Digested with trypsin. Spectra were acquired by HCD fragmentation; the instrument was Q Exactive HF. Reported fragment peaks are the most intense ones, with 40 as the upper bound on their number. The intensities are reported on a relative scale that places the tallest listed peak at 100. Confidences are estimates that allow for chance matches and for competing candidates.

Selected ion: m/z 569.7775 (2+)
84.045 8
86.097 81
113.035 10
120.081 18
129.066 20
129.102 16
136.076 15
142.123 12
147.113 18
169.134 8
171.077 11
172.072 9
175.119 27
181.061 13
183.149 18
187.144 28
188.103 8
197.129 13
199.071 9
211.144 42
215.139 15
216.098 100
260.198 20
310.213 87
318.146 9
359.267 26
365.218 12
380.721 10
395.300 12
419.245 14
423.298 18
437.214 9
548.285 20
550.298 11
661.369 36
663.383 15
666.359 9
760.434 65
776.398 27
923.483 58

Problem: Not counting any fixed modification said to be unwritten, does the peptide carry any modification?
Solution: None to report.

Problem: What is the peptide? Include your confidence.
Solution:
  TNFDLEMIR (confidence 0.90)

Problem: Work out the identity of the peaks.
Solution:
175.119 → y1
419.245 → y3
548.285 → y4
661.369 → y5
776.398 → y6
216.098 → b2
199.071 → b2-NH3
188.103 → a2
84.045 → imm. E-H2O
86.097 → imm. L/I
120.081 → imm. F

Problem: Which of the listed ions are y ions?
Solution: y1, y3, y4, y5 and y6.

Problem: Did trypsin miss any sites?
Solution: No site was missed.

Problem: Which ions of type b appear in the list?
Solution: b2.